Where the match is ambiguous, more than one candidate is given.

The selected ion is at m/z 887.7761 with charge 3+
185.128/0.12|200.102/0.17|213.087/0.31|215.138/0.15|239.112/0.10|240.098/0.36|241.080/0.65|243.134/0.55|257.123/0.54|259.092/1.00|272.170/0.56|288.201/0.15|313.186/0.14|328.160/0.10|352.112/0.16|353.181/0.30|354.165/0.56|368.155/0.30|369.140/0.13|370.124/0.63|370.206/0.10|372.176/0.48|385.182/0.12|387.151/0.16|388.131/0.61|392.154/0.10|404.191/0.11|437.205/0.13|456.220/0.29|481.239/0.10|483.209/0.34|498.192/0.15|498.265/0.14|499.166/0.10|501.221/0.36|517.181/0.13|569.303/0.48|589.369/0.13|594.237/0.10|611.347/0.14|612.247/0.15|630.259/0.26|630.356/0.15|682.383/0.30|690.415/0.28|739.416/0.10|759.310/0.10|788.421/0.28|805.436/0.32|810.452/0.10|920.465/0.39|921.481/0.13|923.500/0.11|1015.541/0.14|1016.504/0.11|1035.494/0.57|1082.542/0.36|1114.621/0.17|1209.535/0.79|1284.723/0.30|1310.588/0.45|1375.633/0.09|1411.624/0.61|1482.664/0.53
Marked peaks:
y2 +LR: 288.20
y5 +TSL: 589.37
y6 +T: 690.42
y7 +D: 805.44
y8 +D: 920.47
y9 +D: 1035.49
y10 +C(+71.04): 1209.54
y11 +T: 1310.59
y12 +T: 1411.62
y13 +A: 1482.66
b2 +AQ: 200.10
b3 +Q: 328.16
b4 +Q: 456.22
b5 +L: 569.30
b6 +L: 682.38
b7 +Q: 810.45
y7-17: 788.42
b8-17: 921.48
int. QLA: 313.19
int. QQL: 370.21
int. QQQ: 385.18
int. QQQL: 498.27
Sequences that fit:
1. AQQQLLQQQLATTC(+71.04)DDDTTSLLR 0.90
Modified residues: propionamide on C14; Precursor mass error: -0.4 ppm; Share of listed intensity explained: 36%; Cleavages seen: 16 of 22; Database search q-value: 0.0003; Source protein: Afadin- and alpha-actinin-binding protein (Ssx2ip, Q8VC66); Position in protein: 400-422; Order taken from the database: A1-Q2, Q8-L10, T19-L21, L22-R23

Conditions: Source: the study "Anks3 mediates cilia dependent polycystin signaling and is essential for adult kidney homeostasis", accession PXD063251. Material from Mus musculus was analysed. Sample conditions: strain: Pkd1 flox/flox; Pax8rtTA; TetOCre; material: primary kidney cell culture; extract: anti-Anks3 immunoprecipitate, 75 kDa gel band. Proteins were digested with trypsin. Which instrument? Q Exactive Plus.